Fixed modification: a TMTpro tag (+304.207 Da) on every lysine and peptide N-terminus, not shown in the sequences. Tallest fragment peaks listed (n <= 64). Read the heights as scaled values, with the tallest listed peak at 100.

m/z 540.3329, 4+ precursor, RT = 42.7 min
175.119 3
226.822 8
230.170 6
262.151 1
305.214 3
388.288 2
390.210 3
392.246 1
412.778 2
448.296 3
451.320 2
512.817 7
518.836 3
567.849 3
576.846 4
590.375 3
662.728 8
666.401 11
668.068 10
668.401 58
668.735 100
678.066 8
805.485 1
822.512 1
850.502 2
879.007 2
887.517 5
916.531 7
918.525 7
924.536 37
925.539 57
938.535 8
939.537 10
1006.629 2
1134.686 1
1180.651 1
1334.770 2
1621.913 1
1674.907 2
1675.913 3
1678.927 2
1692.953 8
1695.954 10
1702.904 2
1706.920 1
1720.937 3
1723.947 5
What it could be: {"SKAEQALKQSR": 0.90}
PTMs: only the fixed ones
Elemental formula: C75[13C]21H167N21[15N]6O27
Precursor error: -1.2 ppm
Bond coverage: 9 of 10
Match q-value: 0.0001
Neutral mass: 2157.302 Da
Annotation: y1 at 175.119; y2 at 262.151; y3 at 390.210; y4 at 822.512; y6 at 1006.629; y7 at 1134.686; y7++ at 567.849; y9 at 1334.770; b1 at 392.246; b2++ at 412.778; b3++ at 448.296; b4++ at 512.817; b5++ at 576.846; b8+++ at 590.375; y4-NH3 at 805.485; whole tag at 305.214

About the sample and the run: Proteolysis: trypsin. Acquisition was done on Orbitrap Fusion Lumos.